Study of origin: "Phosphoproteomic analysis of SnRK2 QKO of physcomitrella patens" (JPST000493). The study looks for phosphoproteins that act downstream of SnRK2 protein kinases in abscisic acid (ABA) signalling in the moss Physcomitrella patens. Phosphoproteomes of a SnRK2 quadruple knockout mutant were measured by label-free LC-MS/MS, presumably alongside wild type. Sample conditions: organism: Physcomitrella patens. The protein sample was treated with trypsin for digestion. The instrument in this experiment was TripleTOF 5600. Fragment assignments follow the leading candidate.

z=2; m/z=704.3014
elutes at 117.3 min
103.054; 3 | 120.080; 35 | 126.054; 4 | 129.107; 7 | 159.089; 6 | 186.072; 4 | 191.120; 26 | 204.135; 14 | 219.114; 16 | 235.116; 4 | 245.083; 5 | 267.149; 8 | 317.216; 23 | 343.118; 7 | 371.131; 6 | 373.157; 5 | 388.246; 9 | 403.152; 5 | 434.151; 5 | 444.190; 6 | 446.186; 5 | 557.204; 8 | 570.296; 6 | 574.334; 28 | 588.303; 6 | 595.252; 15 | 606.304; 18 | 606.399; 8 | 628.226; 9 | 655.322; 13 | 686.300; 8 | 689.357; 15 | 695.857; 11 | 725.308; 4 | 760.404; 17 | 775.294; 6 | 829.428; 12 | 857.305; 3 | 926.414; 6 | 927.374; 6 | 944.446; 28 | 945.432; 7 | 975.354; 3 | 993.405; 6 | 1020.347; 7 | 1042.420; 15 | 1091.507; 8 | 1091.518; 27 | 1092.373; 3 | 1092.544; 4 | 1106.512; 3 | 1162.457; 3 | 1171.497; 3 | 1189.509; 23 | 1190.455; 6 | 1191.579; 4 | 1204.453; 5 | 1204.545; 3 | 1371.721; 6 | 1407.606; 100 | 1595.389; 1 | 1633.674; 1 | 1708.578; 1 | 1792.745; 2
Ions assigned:
204.135: y2
317.216: y3
574.334: y5
689.357: y6
760.404: y7
1042.420: y9
1189.509: y10
595.252: y10++
219.114: b2
1020.347: b8
1204.453: b10
829.428: y8-H3PO4
944.446: y9-H3PO4
1091.518: y10-H3PO4
1171.497: y10-H2O
993.405: b9-H3PO4
1106.512: b10-H3PO4
191.120: a2
655.322: precursor-H3PO4++
444.190: ADWA internal
120.080: imm F
159.089: imm W
Peptide: AFFDS(+79.97)ADWALGK
Chance of being right: 0.99
Modified residues: phosphorylation on S5 | Chemical formula: C63H87N14O21P | Calculated monoisotopic mass: 1406.5908 Da | Intensity explained: 51% | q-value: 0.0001 | Observed mass: 1406.588 Da